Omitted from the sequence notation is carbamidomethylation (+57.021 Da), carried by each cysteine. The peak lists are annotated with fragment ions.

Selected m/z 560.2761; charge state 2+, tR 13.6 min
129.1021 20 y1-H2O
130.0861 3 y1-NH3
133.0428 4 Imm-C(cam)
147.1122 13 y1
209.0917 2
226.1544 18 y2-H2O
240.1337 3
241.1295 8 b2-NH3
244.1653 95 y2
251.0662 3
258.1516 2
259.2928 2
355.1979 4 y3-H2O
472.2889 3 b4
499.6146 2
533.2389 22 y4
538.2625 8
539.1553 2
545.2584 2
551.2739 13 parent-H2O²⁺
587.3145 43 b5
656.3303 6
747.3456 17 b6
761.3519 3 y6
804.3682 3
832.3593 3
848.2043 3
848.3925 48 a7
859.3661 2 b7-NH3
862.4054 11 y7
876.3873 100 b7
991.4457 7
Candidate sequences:
- TRTLDCEPK	99%
Mods: only the fixed ones
Theoretical neutral mass: 1118.5390 Da
Precursor error: -1.2 ppm
Matched intensity: 89%
Bond coverage: 7 of 8
Protein: Glutamine synthetase (Glul, P15105)
Observed mass: 1118.538 Da

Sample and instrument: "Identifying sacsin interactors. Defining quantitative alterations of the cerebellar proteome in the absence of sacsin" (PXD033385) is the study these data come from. The study covers Homo sapiens and Mus musculus. Sample details: strain: C57BL/6; material: cerebellum; genotype: wild type; extract: whole tissue lysate (8 M urea); method: Orbitrap Exploris 480. Cleaved with trypsin. For these spectra the fragmentation method was HCD.